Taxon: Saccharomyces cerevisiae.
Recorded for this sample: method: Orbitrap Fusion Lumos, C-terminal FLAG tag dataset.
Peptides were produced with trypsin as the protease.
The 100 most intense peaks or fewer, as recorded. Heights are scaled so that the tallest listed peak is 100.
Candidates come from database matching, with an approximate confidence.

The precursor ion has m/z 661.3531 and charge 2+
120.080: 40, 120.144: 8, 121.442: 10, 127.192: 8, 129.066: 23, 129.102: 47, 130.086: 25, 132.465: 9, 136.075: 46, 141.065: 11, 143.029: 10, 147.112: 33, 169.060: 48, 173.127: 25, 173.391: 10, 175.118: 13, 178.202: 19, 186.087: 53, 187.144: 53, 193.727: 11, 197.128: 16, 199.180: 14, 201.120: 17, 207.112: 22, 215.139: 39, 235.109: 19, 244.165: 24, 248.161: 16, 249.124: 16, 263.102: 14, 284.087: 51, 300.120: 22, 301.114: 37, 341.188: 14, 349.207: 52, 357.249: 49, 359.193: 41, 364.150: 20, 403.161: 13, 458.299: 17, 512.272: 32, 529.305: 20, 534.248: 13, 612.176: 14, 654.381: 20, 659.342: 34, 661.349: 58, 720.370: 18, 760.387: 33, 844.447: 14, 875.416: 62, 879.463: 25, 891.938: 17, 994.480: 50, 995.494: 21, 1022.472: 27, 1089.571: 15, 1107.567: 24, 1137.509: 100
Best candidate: LTIDSNGYTPLK (very high)
Theoretical neutral mass: 1320.6925 Da
Bond coverage: 6 of 11
Precursor neutral mass: 1320.692 Da
Order not fixed by the main ion series: L1-T2, S5-Y8, P10-L11
Fragment assignments: 129.10 y1-H2O+, 130.09 y1-NH3+, 136.08 imm Y, 147.11 y1+, 187.14 a2+, 197.13 b2-H2O+, 215.14 b2+, 357.25 y3+, 458.30 y4+, 512.27 b5-H2O+, 661.35 prec++, 879.46 y8+, 994.48 y9+, 1089.57 y10-H2O+, 1107.57 y10+